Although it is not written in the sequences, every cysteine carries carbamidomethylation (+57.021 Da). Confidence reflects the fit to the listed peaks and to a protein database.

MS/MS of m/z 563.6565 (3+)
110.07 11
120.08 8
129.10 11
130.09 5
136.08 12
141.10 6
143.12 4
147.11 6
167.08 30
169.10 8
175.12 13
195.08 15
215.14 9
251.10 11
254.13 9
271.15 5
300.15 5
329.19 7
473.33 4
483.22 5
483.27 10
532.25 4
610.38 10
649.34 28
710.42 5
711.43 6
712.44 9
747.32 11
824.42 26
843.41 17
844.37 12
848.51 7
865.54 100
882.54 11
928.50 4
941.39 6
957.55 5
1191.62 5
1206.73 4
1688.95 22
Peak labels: y1 175.12 | b2-NH3 254.13 | b2 271.15 | y3 329.19 | b7 824.42 | y8-NH3 848.51 | y8 865.54 | y11 1206.73 | precursor 1688.95
Possible peptides:
* NRPDIIDPAVLRPGR, probability 90%
Mods: none | Monoisotopic mass: 1687.9482 Da | Precursor error: -0.3 ppm | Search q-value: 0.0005 | Specificity: one end was not made by the enzyme | Residues the ladder does not order: N1-R2, P3-D4, I5-D7, P8-R12, P13-G14

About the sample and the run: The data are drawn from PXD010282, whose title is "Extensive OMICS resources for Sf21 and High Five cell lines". The study's record names Spodoptera frugiperda and Trichoplusia ni. Enzyme used for proteolysis: trypsin. Processing: isotope clusters collapsed and converted to charge 1; other peaks left as measured.